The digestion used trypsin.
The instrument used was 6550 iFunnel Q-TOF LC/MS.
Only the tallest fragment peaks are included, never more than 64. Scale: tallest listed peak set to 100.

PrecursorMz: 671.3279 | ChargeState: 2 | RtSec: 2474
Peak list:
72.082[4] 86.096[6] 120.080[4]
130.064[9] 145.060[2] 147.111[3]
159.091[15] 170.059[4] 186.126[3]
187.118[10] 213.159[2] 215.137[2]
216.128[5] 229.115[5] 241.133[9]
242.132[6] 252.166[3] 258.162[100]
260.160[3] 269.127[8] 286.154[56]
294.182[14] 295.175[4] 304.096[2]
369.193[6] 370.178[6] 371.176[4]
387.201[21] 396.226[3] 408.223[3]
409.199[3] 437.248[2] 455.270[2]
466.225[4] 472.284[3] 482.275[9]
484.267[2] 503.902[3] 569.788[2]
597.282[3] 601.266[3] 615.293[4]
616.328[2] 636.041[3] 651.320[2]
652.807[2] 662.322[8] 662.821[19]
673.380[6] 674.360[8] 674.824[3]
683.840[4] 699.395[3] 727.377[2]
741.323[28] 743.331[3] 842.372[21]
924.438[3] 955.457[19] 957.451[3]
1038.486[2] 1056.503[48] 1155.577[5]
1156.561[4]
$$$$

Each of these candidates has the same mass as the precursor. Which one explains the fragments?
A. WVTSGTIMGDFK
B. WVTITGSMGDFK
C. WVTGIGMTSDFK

B
Per candidate, the matched b and y ions number 9 for A, 11 for B and 8 for C.

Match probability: 0.99
Peaks accounted for:
- 72.082: imm. V
- 86.096: imm. L/I
- 120.080: imm. F
- 145.060: GS internal
- 147.111: y1
- 159.091: imm. W
- 215.137: TI internal
- 258.162: a2
- 286.154: b2
- 294.182: y2
- 304.096: MGD internal
- 369.193: b3-H2O
- 387.201: b3
- 466.225: y4
- 482.275: b4-H2O
- 597.282: y5
- 662.322: precursor-H2O^2+
- 662.821: precursor-NH3^2+
- 727.377: b7-H2O
- 741.323: y7
- 842.372: y8
- 955.457: y9
- 1038.486: y10-H2O
- 1056.503: y10
- 1155.577: y11